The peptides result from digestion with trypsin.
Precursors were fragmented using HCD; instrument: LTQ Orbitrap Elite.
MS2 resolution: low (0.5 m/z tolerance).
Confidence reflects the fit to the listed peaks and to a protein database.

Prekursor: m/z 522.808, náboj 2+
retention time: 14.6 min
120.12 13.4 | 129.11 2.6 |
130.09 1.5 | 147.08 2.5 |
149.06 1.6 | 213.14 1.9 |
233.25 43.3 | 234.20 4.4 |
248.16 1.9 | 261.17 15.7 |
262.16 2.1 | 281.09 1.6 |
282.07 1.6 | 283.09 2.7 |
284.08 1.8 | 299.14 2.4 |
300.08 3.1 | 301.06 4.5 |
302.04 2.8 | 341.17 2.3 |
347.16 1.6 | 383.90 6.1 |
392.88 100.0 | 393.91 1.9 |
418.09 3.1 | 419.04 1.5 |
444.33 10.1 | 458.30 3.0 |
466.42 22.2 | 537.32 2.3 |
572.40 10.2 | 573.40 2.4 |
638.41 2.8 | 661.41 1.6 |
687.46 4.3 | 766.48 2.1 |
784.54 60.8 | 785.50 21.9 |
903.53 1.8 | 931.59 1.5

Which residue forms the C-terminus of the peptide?
Lysine [K].

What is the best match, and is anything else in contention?
* IFPDKPVTK 99%

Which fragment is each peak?
120.12 [imm. F] | 129.11 [y1-H2O] | 147.08 [y1] | 233.25 [a2] | 248.16 [y2] | 261.17 [b2] | 383.90 [y7-H2O++] | 392.88 [y7++] | 444.33 [y4] | 466.42 [y8++] | 572.40 [y5] | 687.46 [y6] | 766.48 [y7-H2O] | 784.54 [y7] | 785.50 [y7 iso1]

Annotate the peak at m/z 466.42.
m/z 466.42 corresponds to y8++, i.e. the last 8 residues (FPDKPVTK), charge 2+.